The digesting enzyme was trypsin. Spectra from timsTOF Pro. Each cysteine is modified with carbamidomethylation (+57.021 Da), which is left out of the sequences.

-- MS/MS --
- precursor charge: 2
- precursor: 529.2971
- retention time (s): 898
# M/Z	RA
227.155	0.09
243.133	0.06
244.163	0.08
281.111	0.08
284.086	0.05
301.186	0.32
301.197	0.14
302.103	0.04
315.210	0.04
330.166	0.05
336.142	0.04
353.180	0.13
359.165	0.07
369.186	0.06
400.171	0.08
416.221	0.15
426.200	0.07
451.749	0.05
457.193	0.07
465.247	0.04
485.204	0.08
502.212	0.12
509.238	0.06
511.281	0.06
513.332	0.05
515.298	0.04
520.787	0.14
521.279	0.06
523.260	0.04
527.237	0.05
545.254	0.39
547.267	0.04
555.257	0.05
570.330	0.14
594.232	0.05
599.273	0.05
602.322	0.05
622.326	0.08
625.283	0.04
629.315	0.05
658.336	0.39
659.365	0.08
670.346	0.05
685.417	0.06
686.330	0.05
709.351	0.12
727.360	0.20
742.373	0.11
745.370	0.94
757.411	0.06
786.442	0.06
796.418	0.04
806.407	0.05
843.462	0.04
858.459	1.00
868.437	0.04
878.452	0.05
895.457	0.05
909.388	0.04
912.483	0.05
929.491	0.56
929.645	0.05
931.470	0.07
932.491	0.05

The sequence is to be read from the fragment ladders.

The neutral mass of the precursor (m/z 529.2971, 2+) is 1056.580 Da.

We read the y series from the C-terminus, starting from water plus a proton (19.018):
y2 244.163: +225.145 = a gap (could be K + P, in either order)
y3 301.186: +57.023 = G
y4 416.221: +115.035 = D
y5 545.254: +129.033 = E
y6 658.336: +113.082 = L/I
y7 745.370: +87.034 = S
y8 858.459: +113.089 = L/I
y9 929.491: +71.032 = A
MH+ minus the last y ion: 128.10 = K

In the b series, reading runs from the N-terminus and begins at a proton (1.007):
b 513.332: +512.325 = an unresolved gap
b 757.411: +244.079 = a gap (could be D + E, or M(+15.99) + P, in either order)
Between the last b ion and the whole peptide (MH+ - H2O): 282.17 = an unresolved gap

That gives KALSLEDG<225.145>; these steps do not settle the rest. Each L may be isoleucine.

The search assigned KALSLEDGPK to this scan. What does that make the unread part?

PK weighs 225.148, for the gap of 225.145.
Calculated mass 1056.582 Da; observed 1056.580 Da.

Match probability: 0.99
Peaks accounted for:
m/z 244.163: y2+
m/z 301.186: y3+
m/z 416.221: y4+
m/z 545.254: y5+
m/z 658.336: y6+
m/z 745.370: y7+
m/z 858.459: y8+
m/z 929.491: y9+
m/z 465.247: y9++
m/z 513.332: b5+
m/z 757.411: b7+
m/z 527.237: y5-H2O+
m/z 727.360: y7-H2O+
m/z 912.483: y9-NH3+
m/z 796.418: b8-H2O+
m/z 520.787: precursor-NH3++
m/z 243.133: internal-LE
m/z 330.166: internal-SLE